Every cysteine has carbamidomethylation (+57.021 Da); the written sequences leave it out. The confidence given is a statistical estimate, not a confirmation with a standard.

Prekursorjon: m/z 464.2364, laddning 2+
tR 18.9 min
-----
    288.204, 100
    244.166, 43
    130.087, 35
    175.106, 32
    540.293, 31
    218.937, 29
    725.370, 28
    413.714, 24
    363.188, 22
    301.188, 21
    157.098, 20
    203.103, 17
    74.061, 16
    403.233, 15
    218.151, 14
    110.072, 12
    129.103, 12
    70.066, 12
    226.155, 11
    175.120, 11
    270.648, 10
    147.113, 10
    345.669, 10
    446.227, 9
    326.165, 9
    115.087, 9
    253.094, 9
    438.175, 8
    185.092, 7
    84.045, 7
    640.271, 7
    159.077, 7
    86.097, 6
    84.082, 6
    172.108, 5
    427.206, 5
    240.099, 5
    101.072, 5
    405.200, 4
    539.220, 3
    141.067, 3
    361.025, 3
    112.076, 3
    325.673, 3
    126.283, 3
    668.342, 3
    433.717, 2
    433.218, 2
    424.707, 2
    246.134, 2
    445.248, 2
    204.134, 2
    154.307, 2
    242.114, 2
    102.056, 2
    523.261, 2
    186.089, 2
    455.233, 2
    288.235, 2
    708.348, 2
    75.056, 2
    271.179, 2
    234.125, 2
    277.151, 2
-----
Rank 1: TTGQHDLR (99%)
Formula: C37H62N14O14; Monoisotopic mass: 926.4570 Da; Precursor error: +1.4 ppm; Backbone bonds with an ion: 7 of 7; Organism: Drosophila melanogaster; Measured neutral mass: 926.458 Da; Order not shown by the fragments: none
Fragment assignments: 74.061 = a1 | 84.045 = imm. Q-NH3 | 86.097 = imm. L/I | 101.072 = imm. Q | 110.072 = imm. H | 141.067 = internal TG-H2O | 159.077 = internal TG | 175.106 = a2 | 175.120 = y1 | 185.092 = b2-H2O | 186.089 = internal GQ | 203.103 = b2 | 242.114 = b3-H2O | 253.094 = internal HD | 270.648 = y4++ | 271.179 = y2-NH3 | 288.204 = y2 | 325.673 = y5-H2O++ | 326.165 = y5-NH3++ | 363.188 = y6++ | 403.233 = y3 | 405.200 = y7-NH3++ | 413.714 = y7++ | 438.175 = internal GQHD | 455.233 = parent-H2O++ | 523.261 = y4-NH3 | 540.293 = y4 | 640.271 = b6 | 668.342 = y5 | 708.348 = y6-NH3 | 725.370 = y6

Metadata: Sample origin: Drosophila melanogaster. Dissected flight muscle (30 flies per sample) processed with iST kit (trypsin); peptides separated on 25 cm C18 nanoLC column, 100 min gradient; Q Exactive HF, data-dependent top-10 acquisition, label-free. Conditions of this sample: material: flight muscle. Proteolysis: trypsin. Fragmentation by HCD; spectra measured on Q Exactive HF.